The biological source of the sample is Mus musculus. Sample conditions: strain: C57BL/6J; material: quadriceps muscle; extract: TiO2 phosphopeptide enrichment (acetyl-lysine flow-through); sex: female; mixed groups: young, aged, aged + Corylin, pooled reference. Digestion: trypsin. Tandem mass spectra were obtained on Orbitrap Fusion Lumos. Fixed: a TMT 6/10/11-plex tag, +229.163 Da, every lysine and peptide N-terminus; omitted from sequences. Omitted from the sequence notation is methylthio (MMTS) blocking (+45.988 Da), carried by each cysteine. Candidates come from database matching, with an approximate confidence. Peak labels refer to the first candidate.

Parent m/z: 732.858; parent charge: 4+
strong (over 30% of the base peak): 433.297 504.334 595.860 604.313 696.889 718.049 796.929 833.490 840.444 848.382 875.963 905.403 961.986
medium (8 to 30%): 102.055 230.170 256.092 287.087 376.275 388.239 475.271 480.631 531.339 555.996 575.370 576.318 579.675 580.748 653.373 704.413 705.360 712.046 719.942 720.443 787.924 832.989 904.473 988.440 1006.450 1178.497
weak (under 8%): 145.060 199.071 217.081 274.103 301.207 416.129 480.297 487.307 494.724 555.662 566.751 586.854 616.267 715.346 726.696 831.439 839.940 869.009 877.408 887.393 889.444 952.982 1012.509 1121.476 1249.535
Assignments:
y(12)++	840.444
y(9)++	696.889
b(4)	604.313
y(11)++	796.929
b(7)	905.403
y(7)++	595.860
y(15)++	961.986
y(13)++	875.963
y(2)	433.297
y(3)	504.334
b(6)	848.382
y(14)++	904.473
intact tag	230.170
y(8)++	653.373
y(4)	575.370
b(8)	1006.450
y(6)++	531.339
y(5)	704.413
b(3)	475.271
y(11)-H2O++	787.924
immonium E	102.055
b(8)-H2O	988.440
a(4)	576.318
b(10)	1178.497
internal-DGT-H2O	256.092
b(2)	388.239
y(1)	376.275
b(1)	301.207
b(9)	1121.476
a(7)	877.408
y(12)-H2O++	831.439
y(15)-H2O++	952.982
internal-DGT	274.103
b(11)	1249.535
internal-SE	217.081
internal-SE-H2O	199.071
b(7)-H2O	887.393
y(16)++	1012.509
y(3)-NH3	487.307
y(7)-H2O++	586.854
b(5)-H2O	715.346
Candidate: ASSEEDGTN[Deamidated]GASEASDEKEAAGK
Confidence in the match: 0.99
Modified residues: deamidation on N9
Cleavages seen: 20 of 22
From protein: Very-long-chain (3R)-3-hydroxyacyl-CoA dehydratase 1 (Hacd1, Q9QY80)
Residues: 35-57
Taxon: Mus musculus